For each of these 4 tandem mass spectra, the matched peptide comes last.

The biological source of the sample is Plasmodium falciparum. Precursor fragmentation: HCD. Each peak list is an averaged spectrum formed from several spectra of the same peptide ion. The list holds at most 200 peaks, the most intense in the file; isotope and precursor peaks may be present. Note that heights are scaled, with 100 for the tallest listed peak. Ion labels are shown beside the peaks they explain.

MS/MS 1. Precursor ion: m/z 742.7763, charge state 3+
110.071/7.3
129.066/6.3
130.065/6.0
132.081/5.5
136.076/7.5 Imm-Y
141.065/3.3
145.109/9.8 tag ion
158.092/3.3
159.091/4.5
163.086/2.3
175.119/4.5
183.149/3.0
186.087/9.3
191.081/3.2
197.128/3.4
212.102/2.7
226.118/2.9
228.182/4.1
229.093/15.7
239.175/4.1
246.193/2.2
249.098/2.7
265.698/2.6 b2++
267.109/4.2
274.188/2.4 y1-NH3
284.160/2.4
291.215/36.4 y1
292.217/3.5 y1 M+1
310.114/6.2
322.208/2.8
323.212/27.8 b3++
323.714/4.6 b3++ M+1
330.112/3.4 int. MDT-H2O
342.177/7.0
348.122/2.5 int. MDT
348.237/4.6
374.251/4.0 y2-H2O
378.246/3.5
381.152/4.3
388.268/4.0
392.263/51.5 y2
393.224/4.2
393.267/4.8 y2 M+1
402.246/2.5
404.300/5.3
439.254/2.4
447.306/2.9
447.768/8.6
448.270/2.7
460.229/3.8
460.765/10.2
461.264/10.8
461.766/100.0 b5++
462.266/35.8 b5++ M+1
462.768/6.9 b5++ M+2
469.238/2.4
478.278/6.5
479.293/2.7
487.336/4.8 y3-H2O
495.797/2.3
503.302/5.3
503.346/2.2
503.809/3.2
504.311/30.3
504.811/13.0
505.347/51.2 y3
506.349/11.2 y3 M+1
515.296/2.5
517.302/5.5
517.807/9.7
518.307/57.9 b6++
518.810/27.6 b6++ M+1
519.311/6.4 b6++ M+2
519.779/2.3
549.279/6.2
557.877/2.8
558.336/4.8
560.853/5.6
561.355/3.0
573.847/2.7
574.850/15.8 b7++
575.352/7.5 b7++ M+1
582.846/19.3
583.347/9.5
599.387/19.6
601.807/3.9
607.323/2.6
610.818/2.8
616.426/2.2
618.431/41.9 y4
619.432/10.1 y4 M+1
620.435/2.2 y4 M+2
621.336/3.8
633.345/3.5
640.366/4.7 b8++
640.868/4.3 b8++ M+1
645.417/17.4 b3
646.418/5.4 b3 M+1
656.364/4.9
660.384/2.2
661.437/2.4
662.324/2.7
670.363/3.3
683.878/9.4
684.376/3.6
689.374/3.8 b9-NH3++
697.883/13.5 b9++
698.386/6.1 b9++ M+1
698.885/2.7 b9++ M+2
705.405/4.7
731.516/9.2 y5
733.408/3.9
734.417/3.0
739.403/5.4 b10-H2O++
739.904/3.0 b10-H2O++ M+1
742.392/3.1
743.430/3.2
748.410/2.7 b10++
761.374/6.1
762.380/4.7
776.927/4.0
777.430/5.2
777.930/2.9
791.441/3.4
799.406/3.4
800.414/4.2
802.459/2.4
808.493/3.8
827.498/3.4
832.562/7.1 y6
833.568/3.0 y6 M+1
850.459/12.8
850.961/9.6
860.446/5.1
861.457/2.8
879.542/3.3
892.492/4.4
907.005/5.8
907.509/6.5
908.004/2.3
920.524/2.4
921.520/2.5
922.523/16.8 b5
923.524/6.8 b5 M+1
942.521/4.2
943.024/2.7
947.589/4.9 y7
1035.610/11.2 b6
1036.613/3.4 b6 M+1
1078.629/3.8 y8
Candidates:
1) (+144.10)-IK(+144.10)DYNLIMDTLILTK(+144.10), probability 0.99
Bonds covered: 12 of 14

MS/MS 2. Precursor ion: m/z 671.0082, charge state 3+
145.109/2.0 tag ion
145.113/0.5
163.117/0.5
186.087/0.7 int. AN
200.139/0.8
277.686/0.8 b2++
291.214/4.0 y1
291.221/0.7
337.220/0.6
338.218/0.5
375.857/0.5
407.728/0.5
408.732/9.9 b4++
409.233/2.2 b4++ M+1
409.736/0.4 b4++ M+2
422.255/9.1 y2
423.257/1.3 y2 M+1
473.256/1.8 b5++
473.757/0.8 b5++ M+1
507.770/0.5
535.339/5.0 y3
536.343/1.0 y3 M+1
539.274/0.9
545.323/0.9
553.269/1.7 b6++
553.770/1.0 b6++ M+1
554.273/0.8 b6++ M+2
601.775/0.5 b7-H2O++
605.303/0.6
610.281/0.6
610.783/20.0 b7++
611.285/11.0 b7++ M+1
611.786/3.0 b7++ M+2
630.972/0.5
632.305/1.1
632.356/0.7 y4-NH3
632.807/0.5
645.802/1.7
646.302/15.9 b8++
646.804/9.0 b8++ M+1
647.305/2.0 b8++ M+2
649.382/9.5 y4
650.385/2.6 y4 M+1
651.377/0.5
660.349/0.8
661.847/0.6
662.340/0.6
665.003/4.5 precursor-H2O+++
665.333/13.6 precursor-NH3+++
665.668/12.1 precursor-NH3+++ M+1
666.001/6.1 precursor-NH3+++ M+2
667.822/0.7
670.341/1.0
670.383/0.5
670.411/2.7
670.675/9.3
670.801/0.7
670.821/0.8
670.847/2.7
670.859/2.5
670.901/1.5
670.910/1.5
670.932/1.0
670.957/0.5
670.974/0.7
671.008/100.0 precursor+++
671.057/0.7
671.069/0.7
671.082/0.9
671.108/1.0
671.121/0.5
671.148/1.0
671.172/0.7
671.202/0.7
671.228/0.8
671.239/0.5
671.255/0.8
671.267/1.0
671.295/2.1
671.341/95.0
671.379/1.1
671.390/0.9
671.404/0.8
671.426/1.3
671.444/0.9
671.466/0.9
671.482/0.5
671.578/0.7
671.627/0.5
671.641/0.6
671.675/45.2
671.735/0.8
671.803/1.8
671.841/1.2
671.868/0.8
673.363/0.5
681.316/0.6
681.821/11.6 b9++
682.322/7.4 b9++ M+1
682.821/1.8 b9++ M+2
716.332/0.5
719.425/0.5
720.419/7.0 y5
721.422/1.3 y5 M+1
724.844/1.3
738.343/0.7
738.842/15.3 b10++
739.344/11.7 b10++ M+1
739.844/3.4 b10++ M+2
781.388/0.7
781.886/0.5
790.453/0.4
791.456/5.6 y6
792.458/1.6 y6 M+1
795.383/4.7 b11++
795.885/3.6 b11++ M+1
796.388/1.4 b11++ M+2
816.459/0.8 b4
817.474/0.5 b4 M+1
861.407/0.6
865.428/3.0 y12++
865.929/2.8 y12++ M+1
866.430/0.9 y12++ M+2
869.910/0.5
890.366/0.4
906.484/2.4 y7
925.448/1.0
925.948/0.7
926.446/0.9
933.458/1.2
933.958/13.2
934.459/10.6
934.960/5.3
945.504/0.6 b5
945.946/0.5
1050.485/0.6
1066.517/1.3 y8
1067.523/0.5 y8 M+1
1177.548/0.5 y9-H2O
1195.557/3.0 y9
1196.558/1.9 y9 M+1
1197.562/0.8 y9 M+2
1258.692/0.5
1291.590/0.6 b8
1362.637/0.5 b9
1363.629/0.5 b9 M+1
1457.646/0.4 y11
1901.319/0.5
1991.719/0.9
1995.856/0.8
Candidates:
1) (+144.10)-HK(+144.10)FDEC(+57.02)DAANIMK(+144.10), probability 0.99
Bonds covered: 11 of 12

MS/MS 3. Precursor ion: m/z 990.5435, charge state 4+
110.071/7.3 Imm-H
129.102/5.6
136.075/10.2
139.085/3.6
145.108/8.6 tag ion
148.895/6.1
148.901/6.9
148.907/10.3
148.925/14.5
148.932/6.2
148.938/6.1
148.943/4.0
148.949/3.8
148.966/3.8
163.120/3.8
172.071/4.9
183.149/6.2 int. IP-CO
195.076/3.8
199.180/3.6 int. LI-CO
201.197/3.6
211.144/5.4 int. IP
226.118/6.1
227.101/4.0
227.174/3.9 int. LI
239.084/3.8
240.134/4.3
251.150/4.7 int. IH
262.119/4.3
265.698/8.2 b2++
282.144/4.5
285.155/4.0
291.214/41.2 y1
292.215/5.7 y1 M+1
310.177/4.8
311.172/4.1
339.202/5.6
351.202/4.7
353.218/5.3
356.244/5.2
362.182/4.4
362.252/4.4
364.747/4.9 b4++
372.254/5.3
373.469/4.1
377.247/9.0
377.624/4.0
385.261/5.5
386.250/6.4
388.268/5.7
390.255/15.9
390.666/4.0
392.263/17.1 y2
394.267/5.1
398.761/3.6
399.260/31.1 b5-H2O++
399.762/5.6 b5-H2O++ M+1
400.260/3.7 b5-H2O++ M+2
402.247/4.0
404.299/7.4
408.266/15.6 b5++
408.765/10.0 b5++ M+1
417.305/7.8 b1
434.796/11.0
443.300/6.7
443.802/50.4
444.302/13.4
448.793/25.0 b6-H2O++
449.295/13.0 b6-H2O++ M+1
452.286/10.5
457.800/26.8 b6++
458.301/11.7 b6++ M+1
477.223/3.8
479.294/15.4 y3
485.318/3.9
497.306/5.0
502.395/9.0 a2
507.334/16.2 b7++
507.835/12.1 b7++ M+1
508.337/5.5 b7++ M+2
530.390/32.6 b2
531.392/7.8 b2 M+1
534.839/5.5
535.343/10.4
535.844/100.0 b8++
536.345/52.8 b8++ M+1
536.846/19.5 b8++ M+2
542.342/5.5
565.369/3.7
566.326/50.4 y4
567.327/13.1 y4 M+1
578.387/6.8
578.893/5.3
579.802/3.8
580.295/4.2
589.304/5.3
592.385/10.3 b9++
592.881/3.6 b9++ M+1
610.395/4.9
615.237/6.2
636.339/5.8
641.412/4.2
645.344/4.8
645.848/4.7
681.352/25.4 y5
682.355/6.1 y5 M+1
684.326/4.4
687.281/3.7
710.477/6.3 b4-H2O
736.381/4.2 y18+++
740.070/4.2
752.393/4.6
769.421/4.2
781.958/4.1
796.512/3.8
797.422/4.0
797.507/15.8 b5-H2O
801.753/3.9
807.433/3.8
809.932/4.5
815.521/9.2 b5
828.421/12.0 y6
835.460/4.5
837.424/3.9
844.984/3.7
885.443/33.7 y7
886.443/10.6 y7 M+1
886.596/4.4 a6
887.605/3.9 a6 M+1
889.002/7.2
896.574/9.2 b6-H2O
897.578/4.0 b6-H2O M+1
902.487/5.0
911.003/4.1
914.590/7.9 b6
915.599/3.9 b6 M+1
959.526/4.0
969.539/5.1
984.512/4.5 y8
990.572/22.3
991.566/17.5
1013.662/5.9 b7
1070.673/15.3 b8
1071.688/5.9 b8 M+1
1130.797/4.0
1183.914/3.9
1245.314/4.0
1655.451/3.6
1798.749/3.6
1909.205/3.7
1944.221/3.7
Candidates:
1) (+144.10)-K(+144.10)IPTSVVGIPLTGSNNLIHELIETC(+57.02)VGFDSSTK(+144.10), probability 0.99
Bonds covered: 17 of 32

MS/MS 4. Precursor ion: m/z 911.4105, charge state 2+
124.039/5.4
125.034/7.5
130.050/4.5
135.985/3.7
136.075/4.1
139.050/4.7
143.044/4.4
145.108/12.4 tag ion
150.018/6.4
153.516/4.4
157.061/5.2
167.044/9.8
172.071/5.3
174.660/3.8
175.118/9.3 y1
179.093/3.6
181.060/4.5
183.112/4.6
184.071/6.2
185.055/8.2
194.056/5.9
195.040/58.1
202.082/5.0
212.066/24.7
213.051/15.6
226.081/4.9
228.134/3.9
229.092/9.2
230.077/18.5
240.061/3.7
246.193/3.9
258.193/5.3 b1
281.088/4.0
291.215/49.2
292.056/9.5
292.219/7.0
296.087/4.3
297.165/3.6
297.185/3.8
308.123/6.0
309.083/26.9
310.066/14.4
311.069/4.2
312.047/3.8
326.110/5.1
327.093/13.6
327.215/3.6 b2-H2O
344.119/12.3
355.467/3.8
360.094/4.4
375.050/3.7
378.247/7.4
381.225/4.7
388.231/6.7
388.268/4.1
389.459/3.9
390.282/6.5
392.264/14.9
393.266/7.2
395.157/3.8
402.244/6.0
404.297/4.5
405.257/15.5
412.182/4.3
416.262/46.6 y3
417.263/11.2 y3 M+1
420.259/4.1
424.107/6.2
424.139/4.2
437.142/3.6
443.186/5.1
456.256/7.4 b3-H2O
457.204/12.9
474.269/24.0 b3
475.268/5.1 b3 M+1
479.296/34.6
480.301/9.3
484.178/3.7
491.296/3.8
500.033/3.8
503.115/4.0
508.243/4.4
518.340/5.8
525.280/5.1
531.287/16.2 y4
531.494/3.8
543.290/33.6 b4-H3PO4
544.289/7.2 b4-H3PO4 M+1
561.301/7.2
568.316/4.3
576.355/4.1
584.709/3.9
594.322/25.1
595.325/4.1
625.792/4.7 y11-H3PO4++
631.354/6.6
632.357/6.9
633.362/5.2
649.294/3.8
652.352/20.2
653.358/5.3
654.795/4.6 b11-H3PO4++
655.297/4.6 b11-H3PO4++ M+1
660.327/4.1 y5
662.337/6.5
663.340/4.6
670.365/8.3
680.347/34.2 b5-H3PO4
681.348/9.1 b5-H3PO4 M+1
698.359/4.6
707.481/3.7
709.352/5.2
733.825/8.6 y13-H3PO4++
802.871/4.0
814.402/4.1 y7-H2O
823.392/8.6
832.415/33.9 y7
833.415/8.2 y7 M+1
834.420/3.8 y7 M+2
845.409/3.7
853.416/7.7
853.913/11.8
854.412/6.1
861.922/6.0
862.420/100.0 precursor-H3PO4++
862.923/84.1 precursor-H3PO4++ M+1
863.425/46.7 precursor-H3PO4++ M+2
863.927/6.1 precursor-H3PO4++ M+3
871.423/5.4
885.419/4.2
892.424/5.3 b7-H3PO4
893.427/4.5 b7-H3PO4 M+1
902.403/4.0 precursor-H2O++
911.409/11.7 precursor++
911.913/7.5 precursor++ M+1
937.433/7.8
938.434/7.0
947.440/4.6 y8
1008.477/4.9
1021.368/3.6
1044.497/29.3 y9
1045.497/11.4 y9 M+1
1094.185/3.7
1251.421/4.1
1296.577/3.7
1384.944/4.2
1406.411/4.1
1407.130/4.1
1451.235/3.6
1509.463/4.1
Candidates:
1) (+144.10)-LSES(+79.97)HPDATEDLQR, probability 0.98
Bonds covered: 9 of 13